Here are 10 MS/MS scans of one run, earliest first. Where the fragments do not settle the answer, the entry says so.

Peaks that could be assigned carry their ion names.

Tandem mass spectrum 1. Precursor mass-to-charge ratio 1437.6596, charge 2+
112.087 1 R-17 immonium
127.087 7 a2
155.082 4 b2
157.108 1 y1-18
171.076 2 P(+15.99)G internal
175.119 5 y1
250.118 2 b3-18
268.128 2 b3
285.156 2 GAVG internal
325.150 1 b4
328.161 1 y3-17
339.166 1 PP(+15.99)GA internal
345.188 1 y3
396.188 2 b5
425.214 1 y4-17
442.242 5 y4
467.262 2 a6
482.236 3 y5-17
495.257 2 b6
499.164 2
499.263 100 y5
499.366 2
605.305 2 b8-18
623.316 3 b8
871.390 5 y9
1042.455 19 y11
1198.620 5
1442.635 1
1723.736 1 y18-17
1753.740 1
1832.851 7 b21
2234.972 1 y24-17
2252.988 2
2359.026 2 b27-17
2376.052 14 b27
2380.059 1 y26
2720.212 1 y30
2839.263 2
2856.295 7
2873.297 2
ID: GPP(+15.99)GAVGAP(+15.99)GVNGAP(+15.99)GEAGRDGNP(+15.99)GSDGPP(+15.99)GR
How sure: about even

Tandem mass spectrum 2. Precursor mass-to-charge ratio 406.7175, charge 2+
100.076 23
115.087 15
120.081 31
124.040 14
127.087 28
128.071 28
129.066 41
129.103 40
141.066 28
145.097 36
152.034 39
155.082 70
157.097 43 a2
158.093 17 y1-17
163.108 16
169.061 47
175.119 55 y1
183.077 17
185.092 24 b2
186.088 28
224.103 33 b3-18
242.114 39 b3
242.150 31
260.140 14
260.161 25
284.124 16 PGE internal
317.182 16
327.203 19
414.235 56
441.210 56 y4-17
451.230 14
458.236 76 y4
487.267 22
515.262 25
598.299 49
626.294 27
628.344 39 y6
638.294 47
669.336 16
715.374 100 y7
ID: PSGLPGER
How sure: almost certain

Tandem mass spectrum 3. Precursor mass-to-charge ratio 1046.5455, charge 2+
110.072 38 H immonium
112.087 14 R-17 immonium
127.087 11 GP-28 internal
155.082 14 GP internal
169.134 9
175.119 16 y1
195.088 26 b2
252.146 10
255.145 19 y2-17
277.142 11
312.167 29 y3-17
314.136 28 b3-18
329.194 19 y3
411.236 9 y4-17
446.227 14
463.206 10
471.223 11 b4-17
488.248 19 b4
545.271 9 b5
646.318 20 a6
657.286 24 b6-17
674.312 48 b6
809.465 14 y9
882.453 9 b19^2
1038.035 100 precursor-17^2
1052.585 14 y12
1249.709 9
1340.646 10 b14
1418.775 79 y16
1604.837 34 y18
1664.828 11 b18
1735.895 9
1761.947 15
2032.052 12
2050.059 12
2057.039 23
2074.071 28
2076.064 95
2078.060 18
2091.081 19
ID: HGHRGEP(+15.99)GPVGSVGPVGAVGPR
How sure: less likely

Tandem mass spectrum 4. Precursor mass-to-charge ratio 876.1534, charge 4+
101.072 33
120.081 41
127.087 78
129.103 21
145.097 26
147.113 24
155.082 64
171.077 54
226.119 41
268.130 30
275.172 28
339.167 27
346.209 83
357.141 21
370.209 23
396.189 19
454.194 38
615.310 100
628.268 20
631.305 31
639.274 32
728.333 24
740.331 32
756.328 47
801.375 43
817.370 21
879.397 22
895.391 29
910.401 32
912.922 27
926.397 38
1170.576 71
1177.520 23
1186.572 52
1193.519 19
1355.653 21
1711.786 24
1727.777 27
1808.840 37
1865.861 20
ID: not identified

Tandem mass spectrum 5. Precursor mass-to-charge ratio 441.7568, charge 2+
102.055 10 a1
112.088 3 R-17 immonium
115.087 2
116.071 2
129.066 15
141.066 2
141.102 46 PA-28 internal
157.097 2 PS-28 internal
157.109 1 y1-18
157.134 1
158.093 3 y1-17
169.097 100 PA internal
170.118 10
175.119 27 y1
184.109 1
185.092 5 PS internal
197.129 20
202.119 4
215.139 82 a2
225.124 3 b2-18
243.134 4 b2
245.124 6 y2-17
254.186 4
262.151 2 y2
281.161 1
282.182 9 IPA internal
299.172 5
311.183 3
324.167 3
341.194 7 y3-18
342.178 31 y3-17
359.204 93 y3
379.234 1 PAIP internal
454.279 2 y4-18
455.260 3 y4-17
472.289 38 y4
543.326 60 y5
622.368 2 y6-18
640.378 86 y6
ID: EIPAIPSR
How sure: almost certain

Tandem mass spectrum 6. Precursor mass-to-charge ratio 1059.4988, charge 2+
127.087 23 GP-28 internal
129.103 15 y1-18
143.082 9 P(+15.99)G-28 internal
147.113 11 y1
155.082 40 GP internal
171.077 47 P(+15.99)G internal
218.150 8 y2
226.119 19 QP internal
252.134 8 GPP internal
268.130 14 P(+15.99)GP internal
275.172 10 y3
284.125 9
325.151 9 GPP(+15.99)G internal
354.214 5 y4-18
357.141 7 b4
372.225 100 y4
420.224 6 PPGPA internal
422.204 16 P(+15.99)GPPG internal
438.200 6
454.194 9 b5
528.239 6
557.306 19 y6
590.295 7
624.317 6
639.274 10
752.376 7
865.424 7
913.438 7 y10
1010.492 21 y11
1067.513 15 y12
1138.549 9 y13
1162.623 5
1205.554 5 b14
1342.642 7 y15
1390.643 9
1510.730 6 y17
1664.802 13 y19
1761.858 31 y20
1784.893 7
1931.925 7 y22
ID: GEP(+15.99)GPPGPAGFAGPP(+15.99)GADGQPGAK
How sure: more likely than not

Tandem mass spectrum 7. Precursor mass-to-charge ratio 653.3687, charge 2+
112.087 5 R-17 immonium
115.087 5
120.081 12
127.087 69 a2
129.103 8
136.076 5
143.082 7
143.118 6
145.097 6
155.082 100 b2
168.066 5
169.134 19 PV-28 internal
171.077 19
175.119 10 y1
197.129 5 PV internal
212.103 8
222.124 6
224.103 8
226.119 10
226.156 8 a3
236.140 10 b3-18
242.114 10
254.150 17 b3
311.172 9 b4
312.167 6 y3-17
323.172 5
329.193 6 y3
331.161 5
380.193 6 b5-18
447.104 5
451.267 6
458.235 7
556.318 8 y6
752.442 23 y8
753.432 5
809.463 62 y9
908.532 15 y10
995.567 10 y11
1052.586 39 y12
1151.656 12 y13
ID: GPVGSVGPVGAVGPR
How sure: almost certain

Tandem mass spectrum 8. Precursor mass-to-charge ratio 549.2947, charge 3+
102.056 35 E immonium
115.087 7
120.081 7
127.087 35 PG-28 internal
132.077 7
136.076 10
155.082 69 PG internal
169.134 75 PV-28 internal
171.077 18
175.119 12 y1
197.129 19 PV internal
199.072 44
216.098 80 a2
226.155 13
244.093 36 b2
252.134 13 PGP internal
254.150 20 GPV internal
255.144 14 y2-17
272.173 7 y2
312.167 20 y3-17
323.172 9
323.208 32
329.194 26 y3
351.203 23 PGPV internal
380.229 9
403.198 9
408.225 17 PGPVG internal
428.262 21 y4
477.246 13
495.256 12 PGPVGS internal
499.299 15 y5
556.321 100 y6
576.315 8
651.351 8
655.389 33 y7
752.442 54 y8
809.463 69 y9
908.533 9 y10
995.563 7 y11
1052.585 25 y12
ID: (+57.02)-GEPGPVGSVGPVGAVGPR
How sure: more likely than not

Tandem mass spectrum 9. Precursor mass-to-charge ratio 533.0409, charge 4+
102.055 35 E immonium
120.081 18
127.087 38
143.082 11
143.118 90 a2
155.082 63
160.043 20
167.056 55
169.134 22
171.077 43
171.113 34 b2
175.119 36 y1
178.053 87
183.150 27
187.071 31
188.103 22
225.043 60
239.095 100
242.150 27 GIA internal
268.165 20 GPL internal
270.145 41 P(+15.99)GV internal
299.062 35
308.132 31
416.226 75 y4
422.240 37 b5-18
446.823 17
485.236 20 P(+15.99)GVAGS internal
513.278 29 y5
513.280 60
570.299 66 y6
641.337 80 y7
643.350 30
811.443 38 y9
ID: GLP(+15.99)GVAGSLGEPGPLGIAGPP(+15.99)GAR
How sure: less likely
Could also be: GLPGVAGSLGEP(+15.99)GPLGIAGPP(+15.99)GAR (less likely)

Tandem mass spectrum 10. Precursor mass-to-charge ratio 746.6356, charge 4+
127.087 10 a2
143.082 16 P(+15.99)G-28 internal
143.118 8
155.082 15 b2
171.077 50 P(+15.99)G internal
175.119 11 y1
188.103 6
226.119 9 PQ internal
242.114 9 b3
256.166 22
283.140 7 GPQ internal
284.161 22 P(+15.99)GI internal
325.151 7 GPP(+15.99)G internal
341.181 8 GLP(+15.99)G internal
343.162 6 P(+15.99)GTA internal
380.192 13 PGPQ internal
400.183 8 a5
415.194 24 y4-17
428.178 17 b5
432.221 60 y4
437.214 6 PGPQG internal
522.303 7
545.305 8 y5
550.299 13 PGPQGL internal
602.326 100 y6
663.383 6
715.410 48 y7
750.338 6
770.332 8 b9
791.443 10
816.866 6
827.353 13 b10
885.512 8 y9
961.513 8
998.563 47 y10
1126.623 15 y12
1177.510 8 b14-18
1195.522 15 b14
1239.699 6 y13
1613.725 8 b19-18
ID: GPSGEP(+15.99)GTAGPP(+15.99)GTPGPQGLLGAP(+15.99)GILGLP(+15.99)GSR
How sure: less likely

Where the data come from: Sample origin: Equus caballus. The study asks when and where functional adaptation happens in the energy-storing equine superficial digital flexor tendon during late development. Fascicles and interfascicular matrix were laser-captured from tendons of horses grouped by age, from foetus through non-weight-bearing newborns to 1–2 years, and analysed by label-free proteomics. Experimental condition: material: superficial digital flexor tendon fascicles; time: 0 days (not weight-bearing). Proteins were cut into peptides with trypsin. Data acquired on Q Exactive.